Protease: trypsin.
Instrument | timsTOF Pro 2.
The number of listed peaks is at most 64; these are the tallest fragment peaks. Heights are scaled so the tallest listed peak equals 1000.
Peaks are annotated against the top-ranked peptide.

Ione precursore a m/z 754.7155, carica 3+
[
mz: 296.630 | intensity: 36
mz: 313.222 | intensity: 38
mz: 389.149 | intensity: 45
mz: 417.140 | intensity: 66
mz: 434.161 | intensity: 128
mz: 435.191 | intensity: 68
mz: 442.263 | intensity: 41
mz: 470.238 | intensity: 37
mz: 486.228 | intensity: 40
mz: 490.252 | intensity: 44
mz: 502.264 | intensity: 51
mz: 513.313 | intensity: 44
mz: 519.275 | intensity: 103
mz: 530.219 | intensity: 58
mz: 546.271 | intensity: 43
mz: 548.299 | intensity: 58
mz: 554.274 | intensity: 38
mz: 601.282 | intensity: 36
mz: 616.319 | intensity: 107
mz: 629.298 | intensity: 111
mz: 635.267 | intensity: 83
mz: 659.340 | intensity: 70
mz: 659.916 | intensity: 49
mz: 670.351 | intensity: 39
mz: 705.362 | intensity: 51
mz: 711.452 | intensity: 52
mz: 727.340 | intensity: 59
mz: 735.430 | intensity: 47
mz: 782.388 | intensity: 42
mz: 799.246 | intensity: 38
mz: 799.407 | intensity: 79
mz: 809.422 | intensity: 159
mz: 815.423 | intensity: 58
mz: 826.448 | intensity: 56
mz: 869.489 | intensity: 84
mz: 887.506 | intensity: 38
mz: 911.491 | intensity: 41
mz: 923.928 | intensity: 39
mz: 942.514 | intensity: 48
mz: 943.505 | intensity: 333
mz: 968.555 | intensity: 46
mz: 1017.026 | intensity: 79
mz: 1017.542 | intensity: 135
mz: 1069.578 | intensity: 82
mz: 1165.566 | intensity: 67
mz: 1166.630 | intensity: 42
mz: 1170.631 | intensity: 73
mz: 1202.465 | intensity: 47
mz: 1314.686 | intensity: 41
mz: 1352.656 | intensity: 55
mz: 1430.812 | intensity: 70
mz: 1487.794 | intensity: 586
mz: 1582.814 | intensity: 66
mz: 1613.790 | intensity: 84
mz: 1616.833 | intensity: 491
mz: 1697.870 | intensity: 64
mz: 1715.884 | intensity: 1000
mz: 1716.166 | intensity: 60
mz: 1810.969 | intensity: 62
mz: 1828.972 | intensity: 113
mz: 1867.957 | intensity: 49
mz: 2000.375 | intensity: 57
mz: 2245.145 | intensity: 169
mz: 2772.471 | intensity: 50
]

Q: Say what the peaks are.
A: y(5) at 548.299, y(8) at 869.489, y(9) at 968.555, y(10) at 1069.578, y(11) at 1170.631, y(12)^2 at 659.340, y(14) at 1487.794, y(15) at 1616.833, y(16) at 1715.884, y(17) at 1828.972, y(18)^2 at 943.505, y(19)^2 at 1017.026, b(4) at 434.161, y(16)-18 at 1697.870, y(17)-18 at 1810.969, y(18)-18 at 1867.957, b(4)-17 at 417.140, b(5)-17 at 530.219, b(6)-17 at 629.298

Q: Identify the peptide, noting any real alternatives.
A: DNFGIVEGLM[Oxidation]TTVHAITATQK
Assignment confidence: almost certain, 98%

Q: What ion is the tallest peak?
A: Ion: y(16). m/z: 1715.884. Corresponds to the last 16 residues (VEGLMTTVHAITATQK), charge 1+.

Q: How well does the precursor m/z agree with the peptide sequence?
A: Theoretical m/z 754.7193; mass error -5.1 ppm.